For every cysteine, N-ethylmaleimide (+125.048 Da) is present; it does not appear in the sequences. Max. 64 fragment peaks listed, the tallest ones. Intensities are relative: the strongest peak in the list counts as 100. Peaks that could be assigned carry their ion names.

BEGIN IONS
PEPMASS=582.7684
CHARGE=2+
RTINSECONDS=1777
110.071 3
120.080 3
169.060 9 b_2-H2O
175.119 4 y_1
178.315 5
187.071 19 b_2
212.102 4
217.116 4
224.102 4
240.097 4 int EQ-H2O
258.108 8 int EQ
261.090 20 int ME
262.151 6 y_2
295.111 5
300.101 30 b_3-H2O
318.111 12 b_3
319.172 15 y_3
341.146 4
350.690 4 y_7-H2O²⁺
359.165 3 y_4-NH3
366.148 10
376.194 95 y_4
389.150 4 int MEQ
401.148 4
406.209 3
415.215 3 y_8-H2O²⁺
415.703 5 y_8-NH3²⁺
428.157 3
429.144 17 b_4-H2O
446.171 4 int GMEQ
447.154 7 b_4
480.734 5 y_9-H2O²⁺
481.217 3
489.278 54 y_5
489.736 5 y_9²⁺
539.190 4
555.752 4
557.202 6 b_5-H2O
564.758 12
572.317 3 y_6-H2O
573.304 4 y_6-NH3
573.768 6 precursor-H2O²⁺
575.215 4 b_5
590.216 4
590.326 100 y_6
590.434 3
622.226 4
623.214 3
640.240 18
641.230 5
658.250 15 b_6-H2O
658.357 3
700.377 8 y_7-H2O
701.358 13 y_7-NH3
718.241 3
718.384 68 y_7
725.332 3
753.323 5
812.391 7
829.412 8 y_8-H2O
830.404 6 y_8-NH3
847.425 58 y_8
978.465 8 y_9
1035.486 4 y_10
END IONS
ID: EGMEQTLGGSR (almost certain, 99%)
Modified residues: none
Precursor error: -1.6 ppm
Intensity explained: 83%
Bonds covered: 10 of 10
Precursor neutral mass: 1163.522 Da
Residues the ladder does not order: none

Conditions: Species in the dataset: Yarrowia lipolytica and Rhodotorula toruloides. Proteolysis: trypsin. The fragments were produced by HCD.